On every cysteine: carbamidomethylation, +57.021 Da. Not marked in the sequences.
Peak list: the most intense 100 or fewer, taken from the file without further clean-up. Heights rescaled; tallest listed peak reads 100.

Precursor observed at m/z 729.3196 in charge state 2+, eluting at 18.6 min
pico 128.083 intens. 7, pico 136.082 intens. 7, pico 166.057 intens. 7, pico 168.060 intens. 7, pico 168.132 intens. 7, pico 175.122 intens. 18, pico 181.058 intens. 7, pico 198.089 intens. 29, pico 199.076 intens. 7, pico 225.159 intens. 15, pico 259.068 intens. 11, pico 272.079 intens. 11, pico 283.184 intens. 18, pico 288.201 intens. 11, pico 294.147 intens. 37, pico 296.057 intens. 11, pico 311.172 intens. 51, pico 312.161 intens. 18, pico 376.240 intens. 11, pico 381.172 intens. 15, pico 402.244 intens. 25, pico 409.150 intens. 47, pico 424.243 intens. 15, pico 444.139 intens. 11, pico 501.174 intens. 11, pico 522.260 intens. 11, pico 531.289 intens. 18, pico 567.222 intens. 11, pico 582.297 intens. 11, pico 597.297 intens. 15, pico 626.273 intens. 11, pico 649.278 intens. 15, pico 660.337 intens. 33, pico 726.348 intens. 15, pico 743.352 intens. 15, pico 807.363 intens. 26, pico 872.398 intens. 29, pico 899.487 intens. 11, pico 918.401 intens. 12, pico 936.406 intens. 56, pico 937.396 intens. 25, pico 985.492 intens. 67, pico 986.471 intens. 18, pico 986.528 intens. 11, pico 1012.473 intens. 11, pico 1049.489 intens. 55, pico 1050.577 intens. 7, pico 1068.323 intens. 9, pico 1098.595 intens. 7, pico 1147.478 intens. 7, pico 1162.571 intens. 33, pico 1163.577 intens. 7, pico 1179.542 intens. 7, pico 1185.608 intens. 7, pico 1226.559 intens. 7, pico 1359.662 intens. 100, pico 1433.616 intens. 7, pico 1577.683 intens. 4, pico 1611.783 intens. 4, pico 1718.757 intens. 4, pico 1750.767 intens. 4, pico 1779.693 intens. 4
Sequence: S[Phospho]QLLEM[Oxidation]EEGGLR (99%)
Molecular formula: C56H97N16O25PS | Monoisotopic mass: 1456.6269 Da | Matched intensity: 44% | Cleavages seen: 9 of 11 | Measured neutral mass: 1456.625 Da
Matched peaks:
y1	175.122
b2-98	198.089
y2	288.201
b3-98	311.172
y4	402.244
b3	409.150
y5	531.289
y6	660.337
y7	807.363
y8-18	918.401
y8	936.406
y9-64	985.492
y9	1049.489
y10	1162.571
y10 isotope	1163.577

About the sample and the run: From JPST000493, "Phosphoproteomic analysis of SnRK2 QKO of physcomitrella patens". Sample conditions: organism: Physcomitrella patens. Proteolysis was carried out with trypsin. Recorded on TripleTOF 5600.